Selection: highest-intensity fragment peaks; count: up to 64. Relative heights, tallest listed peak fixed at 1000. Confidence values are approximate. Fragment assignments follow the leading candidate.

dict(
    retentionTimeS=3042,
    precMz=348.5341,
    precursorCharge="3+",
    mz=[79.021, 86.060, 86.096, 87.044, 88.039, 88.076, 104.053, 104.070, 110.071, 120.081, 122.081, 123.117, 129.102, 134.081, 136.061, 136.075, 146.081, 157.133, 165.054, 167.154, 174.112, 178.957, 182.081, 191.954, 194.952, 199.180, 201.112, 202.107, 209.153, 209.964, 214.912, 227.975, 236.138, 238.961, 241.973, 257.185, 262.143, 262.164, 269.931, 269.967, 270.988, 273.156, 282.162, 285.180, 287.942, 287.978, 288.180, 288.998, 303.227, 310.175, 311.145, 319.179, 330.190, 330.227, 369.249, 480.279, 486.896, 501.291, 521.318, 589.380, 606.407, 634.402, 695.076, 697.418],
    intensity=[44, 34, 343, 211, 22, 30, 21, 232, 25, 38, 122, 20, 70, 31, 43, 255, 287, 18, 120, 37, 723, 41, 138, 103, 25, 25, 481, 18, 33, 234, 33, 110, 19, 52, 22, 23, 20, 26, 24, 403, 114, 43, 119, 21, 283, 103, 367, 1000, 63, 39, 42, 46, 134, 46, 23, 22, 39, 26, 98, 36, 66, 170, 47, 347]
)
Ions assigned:
86.096,L/I immonium
88.039,D immonium
110.071,H immonium
136.075,Y immonium
182.081,y1
521.318,b5
606.407,a6
634.402,b6
Sequence: KAHLALIDY
Estimated confidence: highly likely
Chemical formula: C49H78N12O13
Theoretical neutral mass: 1042.5811 Da
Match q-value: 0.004
Protein match: Vam6/Vps39-like protein (VPS39, Q96JC1)
Protein positions: 411-419
Species: Homo sapiens
Observed mass: 1042.580 Da

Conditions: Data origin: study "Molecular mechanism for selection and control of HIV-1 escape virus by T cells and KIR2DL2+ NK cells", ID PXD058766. The study's record names Homo sapiens and Human immunodeficiency virus 1. Sample details: strain: CD4.221-C*12:02; material: B lymphoblastoid cells; treatment: HIV-1 NL4-3 infection; genotype: virus wild type; time: 3 days post infection; extract: HLA class I peptides (W6/32 immunoprecipitation); fraction: odd fraction pool. There was no protease digestion in this experiment. Measurements were performed with Q Exactive HF as the instrument.